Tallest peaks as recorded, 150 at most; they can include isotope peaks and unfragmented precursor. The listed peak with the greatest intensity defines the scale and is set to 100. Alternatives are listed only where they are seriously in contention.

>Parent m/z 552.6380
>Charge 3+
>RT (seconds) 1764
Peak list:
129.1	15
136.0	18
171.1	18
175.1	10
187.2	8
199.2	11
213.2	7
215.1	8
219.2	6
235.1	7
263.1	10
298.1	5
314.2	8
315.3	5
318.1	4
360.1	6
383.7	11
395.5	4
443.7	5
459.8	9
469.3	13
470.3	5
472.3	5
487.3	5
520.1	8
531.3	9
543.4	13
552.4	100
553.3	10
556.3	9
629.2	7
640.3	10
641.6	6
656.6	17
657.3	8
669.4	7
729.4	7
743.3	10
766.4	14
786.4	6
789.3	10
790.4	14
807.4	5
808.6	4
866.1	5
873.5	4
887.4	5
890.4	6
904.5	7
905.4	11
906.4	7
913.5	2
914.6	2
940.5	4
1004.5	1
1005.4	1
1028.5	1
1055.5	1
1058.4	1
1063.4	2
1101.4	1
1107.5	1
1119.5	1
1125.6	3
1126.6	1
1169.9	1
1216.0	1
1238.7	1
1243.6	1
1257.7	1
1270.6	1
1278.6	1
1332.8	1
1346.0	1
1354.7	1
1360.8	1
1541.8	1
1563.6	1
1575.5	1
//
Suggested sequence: SKESVPDFPLSPPKK
Certainty: 0.99
Molecular formula: C76H122N18O23 | Calculated monoisotopic mass: 1654.8930 Da | Mass error: -0.5 ppm | Bonds covered: 8 of 14 | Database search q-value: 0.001 | Order not shown by the fragments: S1-E3, S4-V5, P12-K15
Fragment ions: 469.3: y4, 235.1: y4^2, 556.3: y5, 669.4: y6, 766.4: y7, 383.7: y7^2, 913.5: y8, 1028.5: y9, 1125.6: y10, 656.6: y12^2, 531.3: b5, 743.3: b7, 890.4: b8, 129.1: y1-H2O, 1107.5: y10-H2O, 470.3: y4 13C, 1126.6: y10 13C

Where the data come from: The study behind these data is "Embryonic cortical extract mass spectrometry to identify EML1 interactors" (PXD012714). The sample was sourced from Mus musculus. Sample conditions: strain: Swiss; material: embryonic cerebral cortex lysate; time: embryonic day 13.5; extract: Strep-Tactin pull-down, on-bead tryptic digest. The proteins were cleaved with trypsin. Measured on Orbitrap Fusion (HCD). Fragment tolerance: 0.5 m/z.